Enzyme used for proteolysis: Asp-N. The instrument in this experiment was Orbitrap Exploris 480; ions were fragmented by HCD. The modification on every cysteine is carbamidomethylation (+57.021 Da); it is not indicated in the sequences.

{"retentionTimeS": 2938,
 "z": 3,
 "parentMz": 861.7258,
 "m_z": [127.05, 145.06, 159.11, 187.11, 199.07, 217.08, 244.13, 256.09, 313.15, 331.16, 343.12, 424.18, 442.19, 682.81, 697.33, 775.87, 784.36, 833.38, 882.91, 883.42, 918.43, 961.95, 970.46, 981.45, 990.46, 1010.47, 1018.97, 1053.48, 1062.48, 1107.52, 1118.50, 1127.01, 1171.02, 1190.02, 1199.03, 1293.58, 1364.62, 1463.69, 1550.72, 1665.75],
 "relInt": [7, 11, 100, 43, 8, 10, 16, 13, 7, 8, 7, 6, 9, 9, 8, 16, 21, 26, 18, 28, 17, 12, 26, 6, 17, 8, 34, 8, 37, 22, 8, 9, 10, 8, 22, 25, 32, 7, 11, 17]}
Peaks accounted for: 697.33 [y7], 784.36 [y8 +S], 970.46 [y10 +SV], 1107.52 [y11 +H], 1293.58 [y13 +GE], 1364.62 [y14 +A], 682.81 [y14^2], 1463.69 [y15 +V], 1550.72 [y16 +S], 775.87 [y16^2], 1665.75 [y17 +D], 833.38 [y17^2], 882.91 [y18^2 +V], 961.95 [y20^2 +SA], 990.46 [y21^2 +G], 1018.97 [y22^2 +G], 1062.48 [y23^2 +S], 1127.01 [y24^2 +E], 1199.03 [y26^2 +GS], 187.11 [b2 +SV], 244.13 [b3 +G], 331.16 [b4 +S], 981.45 [y21-18^2], 1053.48 [y23-18^2], 1118.50 [y24-17^2], 1190.02 [y26-18^2], 313.15 [b4-18], 442.19 [b5-18], 159.11 [a2], 127.05 [internal GS-18], 145.06 [internal GS], 199.07 [internal SE-18], 217.08 [internal SE], 883.42 [y18^2 iso1]
Peptide call: SVGSESGGSAVDSVAGEHSVSGRSSAYG
Posterior probability: 99%
Molecular formula: C103H163N33O45
Precursor error: +2.9 ppm
Share of listed intensity explained: 91%
Backbone bonds with an ion: 17 of 27
Residues the ladder does not order: S1-V2, S9-A10, G16-E17, S19-V20, G22-G28